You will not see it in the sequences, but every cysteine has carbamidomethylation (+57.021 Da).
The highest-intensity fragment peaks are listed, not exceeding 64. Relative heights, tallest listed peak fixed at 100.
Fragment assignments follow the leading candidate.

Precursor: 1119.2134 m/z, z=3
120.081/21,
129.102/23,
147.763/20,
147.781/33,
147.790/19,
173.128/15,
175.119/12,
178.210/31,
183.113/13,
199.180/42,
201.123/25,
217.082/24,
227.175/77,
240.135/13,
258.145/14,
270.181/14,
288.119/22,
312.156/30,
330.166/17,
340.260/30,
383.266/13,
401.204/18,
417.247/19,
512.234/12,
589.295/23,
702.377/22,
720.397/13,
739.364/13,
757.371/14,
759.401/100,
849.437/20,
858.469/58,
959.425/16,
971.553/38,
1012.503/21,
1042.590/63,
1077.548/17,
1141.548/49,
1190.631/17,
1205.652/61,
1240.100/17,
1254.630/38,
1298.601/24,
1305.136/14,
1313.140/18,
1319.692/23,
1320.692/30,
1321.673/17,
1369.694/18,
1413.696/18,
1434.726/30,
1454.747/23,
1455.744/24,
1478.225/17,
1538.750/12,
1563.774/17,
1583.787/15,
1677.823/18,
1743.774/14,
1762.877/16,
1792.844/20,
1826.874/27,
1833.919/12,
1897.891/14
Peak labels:
120.08: F immonium
173.13: a(2)
175.12: y(1)
183.11: b(2)-H2O
199.18: internal IL-CO
201.12: b(2)
217.08: internal SE
227.18: internal IL
240.14: internal EK-H2O
258.15: internal EK
270.18: internal LVG
288.12: internal SEA
312.16: b(3)-H2O
330.17: b(3)
383.27: internal LVGL
401.20: b(4)
417.25: y(3)
512.23: b(5)-H2O
589.30: y(5)
702.38: y(6)
759.40: y(7)
858.47: y(8)
971.55: y(9)
1042.59: y(10)
1205.65: y(11)
1313.14: y(23)^2+
1320.69: y(12)
1321.67: y(12) isotope
1369.69: y(24)^2+
1563.77: y(14)
1677.82: b(15)
1792.84: y(16)
Peptide: LSEAESLFSDILEKDNENN(+0.98)YALVGLGDIER isolated at M+1
Certainty: 45%
Close rivals: LSEAESLFSDILEKDNEN(+0.98)NYALVGLGDIER isolated at M+1 (40%); other (15%)
Precursor neutral mass: 3354.618 Da (M+1 peak)

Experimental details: The analysed material came from Borreliella burgdorferi. Conditions of this sample: run type: fraction series; strain: B31-5A4; extract: total proteome, high pH reversed-phase fractionation; fraction: fraction 14.